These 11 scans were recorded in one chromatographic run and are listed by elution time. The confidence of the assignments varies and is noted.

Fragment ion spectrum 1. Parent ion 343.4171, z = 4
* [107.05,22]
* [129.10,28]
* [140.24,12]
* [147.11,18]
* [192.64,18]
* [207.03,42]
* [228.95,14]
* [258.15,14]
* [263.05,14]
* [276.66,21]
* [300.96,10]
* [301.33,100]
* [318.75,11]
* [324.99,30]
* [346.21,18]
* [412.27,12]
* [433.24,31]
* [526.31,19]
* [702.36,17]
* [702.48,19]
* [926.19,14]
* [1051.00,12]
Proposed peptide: no peptide assigned

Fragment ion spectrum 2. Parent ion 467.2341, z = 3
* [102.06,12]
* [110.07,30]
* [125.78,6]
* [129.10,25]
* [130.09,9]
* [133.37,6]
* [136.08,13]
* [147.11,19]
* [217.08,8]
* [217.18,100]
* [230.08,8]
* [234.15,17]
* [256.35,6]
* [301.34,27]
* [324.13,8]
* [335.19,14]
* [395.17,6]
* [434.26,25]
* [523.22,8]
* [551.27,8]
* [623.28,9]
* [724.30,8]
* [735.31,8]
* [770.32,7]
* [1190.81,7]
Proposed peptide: ADHAQSNEIVTSK - 98%
Fragment ions: 147.11 y1, 234.15 y2, 335.19 y3, 434.26 y4, 324.13 b3, 395.17 b4, 523.22 b5, 724.30 b7, 129.10 y1-18, 130.09 y1-17, 102.06 E immonium, 110.07 H immonium

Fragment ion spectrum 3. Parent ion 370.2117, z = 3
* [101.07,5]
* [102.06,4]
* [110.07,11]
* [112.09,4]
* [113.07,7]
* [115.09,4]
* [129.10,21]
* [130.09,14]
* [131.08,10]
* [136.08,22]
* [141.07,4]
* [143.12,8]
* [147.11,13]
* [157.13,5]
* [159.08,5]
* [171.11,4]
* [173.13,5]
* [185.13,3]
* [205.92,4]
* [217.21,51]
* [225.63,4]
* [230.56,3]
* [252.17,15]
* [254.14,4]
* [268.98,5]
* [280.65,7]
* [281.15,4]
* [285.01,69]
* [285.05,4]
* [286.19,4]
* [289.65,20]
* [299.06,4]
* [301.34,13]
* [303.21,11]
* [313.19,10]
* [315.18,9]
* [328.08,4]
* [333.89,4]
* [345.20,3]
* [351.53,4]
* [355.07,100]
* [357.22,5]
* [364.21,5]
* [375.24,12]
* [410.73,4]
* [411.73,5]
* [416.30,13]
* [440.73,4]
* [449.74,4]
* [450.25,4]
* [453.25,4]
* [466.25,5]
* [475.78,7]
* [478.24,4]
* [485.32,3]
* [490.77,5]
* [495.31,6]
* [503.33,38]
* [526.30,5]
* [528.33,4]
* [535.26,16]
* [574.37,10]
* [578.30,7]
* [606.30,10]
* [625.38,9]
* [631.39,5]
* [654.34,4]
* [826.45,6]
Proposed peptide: no reliable match

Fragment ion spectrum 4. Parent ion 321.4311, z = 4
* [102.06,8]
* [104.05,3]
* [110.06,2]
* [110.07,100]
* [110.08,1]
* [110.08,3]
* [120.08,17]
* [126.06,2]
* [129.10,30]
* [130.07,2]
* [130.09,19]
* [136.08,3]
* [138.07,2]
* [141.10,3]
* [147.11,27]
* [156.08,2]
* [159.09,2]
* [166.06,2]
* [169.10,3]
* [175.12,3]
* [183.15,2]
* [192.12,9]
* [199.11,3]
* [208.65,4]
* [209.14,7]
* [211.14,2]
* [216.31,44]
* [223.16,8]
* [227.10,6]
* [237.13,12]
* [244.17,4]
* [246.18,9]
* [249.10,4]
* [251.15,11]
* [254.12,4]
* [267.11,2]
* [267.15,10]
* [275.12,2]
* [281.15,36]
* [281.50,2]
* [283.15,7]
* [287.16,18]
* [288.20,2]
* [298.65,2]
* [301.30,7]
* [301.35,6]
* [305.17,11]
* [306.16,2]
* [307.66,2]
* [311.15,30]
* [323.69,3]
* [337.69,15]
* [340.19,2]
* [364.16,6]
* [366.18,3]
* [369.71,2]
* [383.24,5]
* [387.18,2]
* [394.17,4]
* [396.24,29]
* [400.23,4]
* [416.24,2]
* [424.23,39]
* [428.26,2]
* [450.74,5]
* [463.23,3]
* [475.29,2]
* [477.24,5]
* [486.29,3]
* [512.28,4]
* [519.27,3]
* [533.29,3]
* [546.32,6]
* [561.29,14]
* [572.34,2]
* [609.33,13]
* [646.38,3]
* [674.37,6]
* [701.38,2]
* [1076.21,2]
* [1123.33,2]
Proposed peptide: no peptide assigned

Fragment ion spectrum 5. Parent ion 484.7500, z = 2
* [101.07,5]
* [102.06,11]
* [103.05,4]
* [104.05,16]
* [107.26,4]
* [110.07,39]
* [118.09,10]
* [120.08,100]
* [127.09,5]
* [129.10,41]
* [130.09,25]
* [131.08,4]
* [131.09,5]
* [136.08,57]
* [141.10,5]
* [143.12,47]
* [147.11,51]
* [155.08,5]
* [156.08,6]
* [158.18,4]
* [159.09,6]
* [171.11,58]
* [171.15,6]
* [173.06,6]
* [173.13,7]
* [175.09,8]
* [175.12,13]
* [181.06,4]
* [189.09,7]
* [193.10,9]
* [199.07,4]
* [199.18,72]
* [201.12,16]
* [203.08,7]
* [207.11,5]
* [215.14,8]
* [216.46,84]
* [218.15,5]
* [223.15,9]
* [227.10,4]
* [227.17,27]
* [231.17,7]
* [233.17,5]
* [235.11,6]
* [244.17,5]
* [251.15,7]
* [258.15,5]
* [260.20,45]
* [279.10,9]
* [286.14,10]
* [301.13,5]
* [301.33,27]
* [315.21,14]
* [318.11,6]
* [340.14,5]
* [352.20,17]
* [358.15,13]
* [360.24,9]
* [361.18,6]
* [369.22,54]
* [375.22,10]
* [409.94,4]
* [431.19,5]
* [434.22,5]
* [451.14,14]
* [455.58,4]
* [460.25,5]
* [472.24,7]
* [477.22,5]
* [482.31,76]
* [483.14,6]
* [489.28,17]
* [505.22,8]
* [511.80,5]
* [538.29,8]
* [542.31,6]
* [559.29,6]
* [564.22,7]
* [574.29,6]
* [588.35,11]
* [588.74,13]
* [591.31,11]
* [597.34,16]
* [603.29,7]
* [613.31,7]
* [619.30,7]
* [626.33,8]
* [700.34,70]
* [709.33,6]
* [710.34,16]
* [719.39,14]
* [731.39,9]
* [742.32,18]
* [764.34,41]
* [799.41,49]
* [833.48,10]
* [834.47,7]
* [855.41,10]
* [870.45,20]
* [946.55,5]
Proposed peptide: no peptide assigned
Seems to contain ions of: FGYHIIMVEGRK (3+), giving 147.11 y1, 360.24 y3, 489.28 y4, 505.22 b4, 588.35 y5, 719.39 y6

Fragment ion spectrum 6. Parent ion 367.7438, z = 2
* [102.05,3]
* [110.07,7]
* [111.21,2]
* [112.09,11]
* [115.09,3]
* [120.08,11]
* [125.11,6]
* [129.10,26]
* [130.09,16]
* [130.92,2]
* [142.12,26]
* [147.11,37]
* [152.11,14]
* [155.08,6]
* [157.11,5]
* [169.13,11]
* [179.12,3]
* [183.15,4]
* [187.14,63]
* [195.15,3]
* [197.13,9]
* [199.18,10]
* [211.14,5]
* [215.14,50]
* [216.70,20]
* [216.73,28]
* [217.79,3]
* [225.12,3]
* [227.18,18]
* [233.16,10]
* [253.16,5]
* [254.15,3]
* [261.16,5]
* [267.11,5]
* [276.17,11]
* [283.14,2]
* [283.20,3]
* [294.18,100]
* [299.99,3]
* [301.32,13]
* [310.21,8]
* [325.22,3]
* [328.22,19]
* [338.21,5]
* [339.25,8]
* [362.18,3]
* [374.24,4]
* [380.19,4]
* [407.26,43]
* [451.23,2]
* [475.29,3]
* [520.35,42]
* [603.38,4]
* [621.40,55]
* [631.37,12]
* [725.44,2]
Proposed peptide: no peptide assigned

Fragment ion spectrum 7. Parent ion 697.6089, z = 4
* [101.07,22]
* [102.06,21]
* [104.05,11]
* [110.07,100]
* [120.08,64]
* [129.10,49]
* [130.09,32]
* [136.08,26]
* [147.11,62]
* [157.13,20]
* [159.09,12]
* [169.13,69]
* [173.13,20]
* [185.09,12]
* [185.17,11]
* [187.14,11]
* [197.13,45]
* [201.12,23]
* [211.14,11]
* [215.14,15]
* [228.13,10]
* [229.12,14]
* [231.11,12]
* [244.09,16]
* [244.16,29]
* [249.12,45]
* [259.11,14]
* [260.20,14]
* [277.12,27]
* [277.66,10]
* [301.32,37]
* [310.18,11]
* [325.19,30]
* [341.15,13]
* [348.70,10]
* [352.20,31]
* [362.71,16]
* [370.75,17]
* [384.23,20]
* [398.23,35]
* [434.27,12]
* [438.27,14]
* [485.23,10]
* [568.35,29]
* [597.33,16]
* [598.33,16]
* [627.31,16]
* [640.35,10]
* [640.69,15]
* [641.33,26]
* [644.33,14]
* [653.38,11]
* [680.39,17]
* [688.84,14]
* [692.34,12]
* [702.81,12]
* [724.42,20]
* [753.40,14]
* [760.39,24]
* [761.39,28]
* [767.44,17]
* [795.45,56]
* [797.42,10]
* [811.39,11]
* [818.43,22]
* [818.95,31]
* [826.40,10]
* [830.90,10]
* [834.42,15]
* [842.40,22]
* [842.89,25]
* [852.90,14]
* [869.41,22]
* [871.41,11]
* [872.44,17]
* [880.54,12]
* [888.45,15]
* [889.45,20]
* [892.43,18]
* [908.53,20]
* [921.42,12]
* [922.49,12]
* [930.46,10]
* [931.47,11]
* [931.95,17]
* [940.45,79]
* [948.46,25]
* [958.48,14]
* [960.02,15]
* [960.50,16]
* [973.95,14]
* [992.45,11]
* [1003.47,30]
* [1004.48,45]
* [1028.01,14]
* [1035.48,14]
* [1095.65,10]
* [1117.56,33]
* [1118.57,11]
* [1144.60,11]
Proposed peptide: SRNVPVAALPVTQQMTEMSISREDK - 85%
Fragment ions: 147.11 y1, 834.42 y7, 842.40 y14^2+, 940.45 y16^2+, 627.31 y16^3+, 1117.56 y20^2+, 277.66 b5^2+, 653.38 b6, 724.42 b7, 362.71 b7^2+, 795.45 b8, 398.23 b8^2+, 908.53 b9, 129.10 y1-18, 130.09 y1-17, 948.46 y8-17, 931.95 y16-17^2+, 880.54 a9, 101.07 Q immonium, 102.06 E immonium, 104.05 M immonium
Probable second peptide in the scan: EFLDQYYSSIK (2+), giving 260.20 y2, 277.12 b2, 434.27 y4, 597.33 y5, 760.39 y6, 888.45 y7, 1003.47 y8

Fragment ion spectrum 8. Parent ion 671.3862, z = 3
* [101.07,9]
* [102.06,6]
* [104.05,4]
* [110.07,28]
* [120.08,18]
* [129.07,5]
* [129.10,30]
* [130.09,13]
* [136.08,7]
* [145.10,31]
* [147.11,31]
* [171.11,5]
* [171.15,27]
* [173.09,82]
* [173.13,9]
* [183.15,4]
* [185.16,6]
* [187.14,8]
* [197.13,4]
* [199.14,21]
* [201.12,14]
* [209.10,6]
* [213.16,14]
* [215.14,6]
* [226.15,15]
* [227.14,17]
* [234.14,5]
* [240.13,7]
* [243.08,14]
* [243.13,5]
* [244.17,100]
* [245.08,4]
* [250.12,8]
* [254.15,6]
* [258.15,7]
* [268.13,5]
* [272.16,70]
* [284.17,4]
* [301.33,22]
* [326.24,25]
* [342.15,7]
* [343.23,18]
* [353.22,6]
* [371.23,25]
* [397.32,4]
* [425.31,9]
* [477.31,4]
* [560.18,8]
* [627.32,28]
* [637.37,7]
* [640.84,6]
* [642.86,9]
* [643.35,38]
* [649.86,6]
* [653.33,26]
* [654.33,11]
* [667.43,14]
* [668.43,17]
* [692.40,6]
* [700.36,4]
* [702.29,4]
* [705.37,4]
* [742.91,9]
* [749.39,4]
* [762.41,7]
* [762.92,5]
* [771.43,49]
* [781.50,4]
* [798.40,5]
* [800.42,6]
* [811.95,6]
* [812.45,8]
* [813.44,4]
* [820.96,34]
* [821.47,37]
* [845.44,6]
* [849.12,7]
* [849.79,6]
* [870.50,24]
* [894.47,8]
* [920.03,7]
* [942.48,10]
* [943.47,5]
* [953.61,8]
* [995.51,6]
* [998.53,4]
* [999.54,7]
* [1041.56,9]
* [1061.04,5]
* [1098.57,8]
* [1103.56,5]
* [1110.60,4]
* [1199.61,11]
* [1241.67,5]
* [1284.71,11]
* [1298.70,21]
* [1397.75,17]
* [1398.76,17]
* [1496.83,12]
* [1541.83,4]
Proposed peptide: TAVVVGTVTDDVRILEVPK with an M+1 precursor - 90%
Fragment ions: 147.11 y1, 244.17 y2, 343.23 y3, 953.61 y8, 477.31 y8^2+, 1284.71 y11, 642.86 y11^2+, 692.40 y12^2+, 742.91 y13^2+, 771.43 y14^2+, 820.96 y15^2+, 870.50 y16^2+, 920.03 y17^2+, 637.37 y18^3+, 173.09 b2, 272.16 b3, 371.23 b4, 129.10 y1-18, 130.09 y1-17, 226.15 y2-18, 227.14 y2-17, 762.92 y14-17^2+, 811.95 y15-18^2+, 812.45 y15-17^2+, 254.15 b3-18, 353.22 b4-18, 145.10 a2, 171.11 internal-AV, 171.15 internal-VV-28, 173.13 internal-TV-28, 197.13 internal-VP, 199.14 internal-VV, 201.12 internal-TV, 215.14 internal-LE-28, 240.13 internal-VGT-18, 243.13 internal-LE, 258.15 internal-VGT, 102.06 E immonium, 821.47 y15^2+ isotope

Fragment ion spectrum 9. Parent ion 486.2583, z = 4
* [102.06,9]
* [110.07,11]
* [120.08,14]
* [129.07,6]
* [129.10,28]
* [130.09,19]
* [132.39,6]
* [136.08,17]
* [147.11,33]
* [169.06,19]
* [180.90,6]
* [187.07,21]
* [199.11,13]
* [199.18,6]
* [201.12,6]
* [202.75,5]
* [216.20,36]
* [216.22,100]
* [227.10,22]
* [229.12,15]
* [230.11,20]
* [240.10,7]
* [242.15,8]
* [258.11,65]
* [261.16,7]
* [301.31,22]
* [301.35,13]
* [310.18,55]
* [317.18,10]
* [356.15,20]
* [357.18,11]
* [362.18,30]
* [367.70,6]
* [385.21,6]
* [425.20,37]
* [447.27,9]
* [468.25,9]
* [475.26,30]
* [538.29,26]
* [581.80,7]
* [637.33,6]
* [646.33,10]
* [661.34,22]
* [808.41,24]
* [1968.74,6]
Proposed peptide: unassigned

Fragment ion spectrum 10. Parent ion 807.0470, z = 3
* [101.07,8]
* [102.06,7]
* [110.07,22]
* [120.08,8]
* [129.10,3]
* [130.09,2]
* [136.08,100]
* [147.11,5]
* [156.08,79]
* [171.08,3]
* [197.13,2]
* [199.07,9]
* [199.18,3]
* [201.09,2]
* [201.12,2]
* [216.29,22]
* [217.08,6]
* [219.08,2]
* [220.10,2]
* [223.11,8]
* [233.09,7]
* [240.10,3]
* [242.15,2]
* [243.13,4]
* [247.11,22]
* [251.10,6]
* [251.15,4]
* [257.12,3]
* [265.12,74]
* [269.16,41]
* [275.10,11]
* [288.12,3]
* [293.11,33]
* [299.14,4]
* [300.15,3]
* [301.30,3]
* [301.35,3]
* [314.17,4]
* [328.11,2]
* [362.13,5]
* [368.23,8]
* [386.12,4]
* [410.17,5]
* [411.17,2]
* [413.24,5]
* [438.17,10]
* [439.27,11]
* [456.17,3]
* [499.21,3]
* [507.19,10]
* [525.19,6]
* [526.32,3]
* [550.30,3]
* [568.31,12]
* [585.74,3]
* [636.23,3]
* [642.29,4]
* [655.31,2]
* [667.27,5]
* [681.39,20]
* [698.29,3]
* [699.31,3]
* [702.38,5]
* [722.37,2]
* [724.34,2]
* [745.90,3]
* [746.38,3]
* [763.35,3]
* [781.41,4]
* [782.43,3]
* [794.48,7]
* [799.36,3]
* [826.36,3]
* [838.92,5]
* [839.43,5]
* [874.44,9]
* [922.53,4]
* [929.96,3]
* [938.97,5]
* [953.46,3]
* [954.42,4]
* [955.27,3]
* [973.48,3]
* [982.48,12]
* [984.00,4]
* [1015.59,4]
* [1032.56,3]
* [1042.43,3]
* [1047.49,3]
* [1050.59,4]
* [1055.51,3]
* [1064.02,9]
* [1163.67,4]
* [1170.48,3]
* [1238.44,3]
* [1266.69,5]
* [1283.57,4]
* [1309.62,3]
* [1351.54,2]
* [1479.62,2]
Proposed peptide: not identified

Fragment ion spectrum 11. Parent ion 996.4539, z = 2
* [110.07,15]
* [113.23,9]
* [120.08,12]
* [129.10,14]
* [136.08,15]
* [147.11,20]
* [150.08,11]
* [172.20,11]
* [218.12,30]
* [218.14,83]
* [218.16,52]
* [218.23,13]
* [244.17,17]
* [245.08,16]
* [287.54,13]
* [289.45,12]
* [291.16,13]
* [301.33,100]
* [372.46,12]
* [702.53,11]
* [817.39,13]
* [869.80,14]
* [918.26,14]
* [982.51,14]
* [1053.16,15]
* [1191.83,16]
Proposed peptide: unidentified

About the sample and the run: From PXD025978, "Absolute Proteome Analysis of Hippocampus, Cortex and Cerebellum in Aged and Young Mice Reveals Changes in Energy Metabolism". Biological source: Mus musculus. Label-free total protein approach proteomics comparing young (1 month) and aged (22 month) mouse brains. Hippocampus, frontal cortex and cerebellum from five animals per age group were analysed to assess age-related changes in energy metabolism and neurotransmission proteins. Experimental condition: strain: C57BL/10J; extract: SDS lysate, MED FASP LysC and trypsin digest. Cleaved with trypsin. The mass spectrometer used was Q Exactive HF, with HCD as the fragmentation method.